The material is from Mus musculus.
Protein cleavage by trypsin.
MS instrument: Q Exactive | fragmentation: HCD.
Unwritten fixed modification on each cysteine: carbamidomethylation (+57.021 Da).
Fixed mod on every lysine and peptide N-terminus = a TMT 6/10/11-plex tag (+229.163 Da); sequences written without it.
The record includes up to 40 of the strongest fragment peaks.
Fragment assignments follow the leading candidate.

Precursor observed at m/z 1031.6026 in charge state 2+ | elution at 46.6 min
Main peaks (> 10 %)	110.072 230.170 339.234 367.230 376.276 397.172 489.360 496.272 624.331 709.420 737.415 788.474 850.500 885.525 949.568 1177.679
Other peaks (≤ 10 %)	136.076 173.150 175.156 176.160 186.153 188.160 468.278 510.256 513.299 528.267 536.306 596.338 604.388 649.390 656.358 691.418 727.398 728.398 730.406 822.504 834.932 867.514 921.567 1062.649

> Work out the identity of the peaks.
376.276 (y1) | 489.360 (y2) | 604.388 (y3) | 691.418 (y4) | 788.474 (y5) | 885.525 (y6) | 367.230 (b1) | 496.272 (b2) | 624.331 (b3) | 737.415 (b4) | 850.500 (b5) | 949.568 (b6) | 1062.649 (b7) | 1177.679 (b8) | 867.514 (y6-H2O) | 339.234 (a1) | 468.278 (a2) | 596.338 (a3) | 709.420 (a4) | 822.504 (a5) | 921.567 (a6) | 397.172 (int DPPS) | 510.256 (int PPSDL) | 110.072 (immonium H) | 230.170 (whole tag)

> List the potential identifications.
HEQILVLDPPSDLK
Conf.: near certain
Not ruled out: none